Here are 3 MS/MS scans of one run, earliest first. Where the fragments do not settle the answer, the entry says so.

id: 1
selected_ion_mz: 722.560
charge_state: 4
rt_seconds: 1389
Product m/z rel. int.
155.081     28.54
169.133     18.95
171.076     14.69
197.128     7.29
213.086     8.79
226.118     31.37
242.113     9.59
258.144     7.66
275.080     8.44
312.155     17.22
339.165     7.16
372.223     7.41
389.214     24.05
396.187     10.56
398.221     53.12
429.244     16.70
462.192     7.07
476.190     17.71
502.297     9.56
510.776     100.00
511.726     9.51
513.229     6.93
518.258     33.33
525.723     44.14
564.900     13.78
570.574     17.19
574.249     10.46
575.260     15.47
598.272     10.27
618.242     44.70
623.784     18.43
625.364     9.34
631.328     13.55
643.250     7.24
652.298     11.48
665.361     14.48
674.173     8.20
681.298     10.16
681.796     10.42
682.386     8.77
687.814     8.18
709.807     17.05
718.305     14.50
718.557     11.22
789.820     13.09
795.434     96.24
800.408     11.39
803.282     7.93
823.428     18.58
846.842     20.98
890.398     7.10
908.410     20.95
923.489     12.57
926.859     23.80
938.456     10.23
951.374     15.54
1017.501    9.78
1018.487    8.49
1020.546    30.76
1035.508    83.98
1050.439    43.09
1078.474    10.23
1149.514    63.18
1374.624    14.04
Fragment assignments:
389.214 y3 +NQK
502.297 y4 +L
665.361 y5 +Y
823.428 y7 +GT
938.456 y8 +D
1035.508 y9 +P
518.258 y9^2+
598.272 y10^2+ +C(cam)
951.374 b8
476.190 b8^2+
1050.439 b9 +V
525.723 b9^2+
574.249 b10^2+ +P
623.784 b11^2+ +V
681.298 b12^2+ +D
709.807 b13^2+ +G
789.820 b14^2+ +C(cam)
846.842 b15^2+ +N
564.900 b15^3+
926.859 b16^2+ +C(cam)
618.242 b16^3+
258.144 y2-NH3
1017.501 y9-H2O
1018.487 y9-NH3
155.081 b2-H2O
718.305 p-NH3^4+
169.133 internal VP-CO
197.128 internal VP
213.086 internal PD
275.080 internal C(cam)N
312.155 internal PVD
643.250 internal PVDGC(cam)N
681.796 b12^2+ 13C
718.557 p-NH3^4+ 13C
Best candidate: ATEC(cam)HH(cam)SAVPVDGC(cam)NC(cam)PDGTYLNQK - 30% or ATEC(cam)H(cam)HSAVPVDGC(cam)NC(cam)PDGTYLNQK - 30% or ATE(cam)C(cam)HHSAVPVDGC(cam)NC(cam)PDGTYLNQK - 10% or anything else - 30%
Positional isomers that this scan does not fully resolve.

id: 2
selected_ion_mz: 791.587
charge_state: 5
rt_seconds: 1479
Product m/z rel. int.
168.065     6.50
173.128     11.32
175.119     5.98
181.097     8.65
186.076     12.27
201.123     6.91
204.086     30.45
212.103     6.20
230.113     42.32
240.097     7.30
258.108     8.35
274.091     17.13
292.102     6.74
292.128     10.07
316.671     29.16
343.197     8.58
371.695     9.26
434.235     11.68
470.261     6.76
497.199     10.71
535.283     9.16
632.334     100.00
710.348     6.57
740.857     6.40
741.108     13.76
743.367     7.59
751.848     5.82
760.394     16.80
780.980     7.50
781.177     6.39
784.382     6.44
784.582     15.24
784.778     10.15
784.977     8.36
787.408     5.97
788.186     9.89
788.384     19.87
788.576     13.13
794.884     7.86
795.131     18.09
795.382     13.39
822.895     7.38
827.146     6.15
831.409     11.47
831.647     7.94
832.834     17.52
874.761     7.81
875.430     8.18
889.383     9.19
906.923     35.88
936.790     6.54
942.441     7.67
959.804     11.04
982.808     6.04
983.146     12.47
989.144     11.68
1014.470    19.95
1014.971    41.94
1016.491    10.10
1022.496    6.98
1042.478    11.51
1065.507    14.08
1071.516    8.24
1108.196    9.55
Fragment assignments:
175.119 y1 +R
434.235 y4 +ATS
535.283 y5 +T
632.334 y6 +P
316.671 y6^2+
760.394 y7 +Q
201.123 b2 +TV
787.408 b15^2+
874.761 b24^3+
959.804 b27^3+ +PSA
1022.496 b29^3+ +ST
1065.507 b30^3+ +E
1108.196 b31^3+ +Q
743.367 y7-NH3
371.695 y7-H2O^2+
173.128 a2
788.186 p-NH3^5+
212.103 internal TGA-H2O
230.113 internal TGA
788.384 p-NH3^5+ 13C
Best candidate: TVATTRPTPH(cam)PTGAQTQTTFTTHMPSASTEQPTATSR - 30% or anything else - 70%

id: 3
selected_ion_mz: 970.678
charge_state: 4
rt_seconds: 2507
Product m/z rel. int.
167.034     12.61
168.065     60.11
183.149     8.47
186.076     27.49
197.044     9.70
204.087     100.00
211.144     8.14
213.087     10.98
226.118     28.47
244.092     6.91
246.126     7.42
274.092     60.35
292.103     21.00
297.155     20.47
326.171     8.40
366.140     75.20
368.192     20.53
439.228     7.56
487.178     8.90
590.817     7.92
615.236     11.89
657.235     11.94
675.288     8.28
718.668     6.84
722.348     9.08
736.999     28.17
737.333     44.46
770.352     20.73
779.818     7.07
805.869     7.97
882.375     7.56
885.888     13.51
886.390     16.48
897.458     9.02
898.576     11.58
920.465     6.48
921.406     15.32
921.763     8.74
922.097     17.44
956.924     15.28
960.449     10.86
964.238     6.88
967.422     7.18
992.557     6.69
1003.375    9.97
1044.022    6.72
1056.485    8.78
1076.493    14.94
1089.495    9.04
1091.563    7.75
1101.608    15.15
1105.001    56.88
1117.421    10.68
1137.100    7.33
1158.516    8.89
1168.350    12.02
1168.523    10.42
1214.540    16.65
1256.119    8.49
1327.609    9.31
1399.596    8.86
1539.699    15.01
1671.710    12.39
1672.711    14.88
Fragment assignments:
675.288 y6
1214.540 y11
1327.609 y12 +L
1539.699 y14 +PD
770.352 y14^2+
805.869 y15^2+ +A
885.888 y16^2+ +C(cam)
921.406 y17^2+ +A
956.924 y18^2+ +A
1056.485 y20^2+ +QA
1105.001 y21^2+ +P
736.999 y21^3+
921.763 y26^3+
487.178 b5
615.236 b7 +GA
1003.375 b10 +C(cam)EV
1117.421 b11 +N
1671.710 b16
244.092 internal DAG
297.155 internal PQA
326.171 internal PDL
368.192 internal PQAA
439.228 internal PQAAA
737.333 y21^3+ 13C
886.390 y16^2+ 13C
922.097 y26^3+ 13C
1672.711 b16 13C
Best candidate: GDQDAGAC(cam)EVNPLAC(cam)LPQAAAC(cam)APDLPAFSHGGFSH(cam)N - 35% or anything else - 65%

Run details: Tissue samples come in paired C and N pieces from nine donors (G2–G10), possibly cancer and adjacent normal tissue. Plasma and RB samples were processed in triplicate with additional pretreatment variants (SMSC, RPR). Digestion of the proteins employed trypsin. For these spectra the fragmentation method was HCD.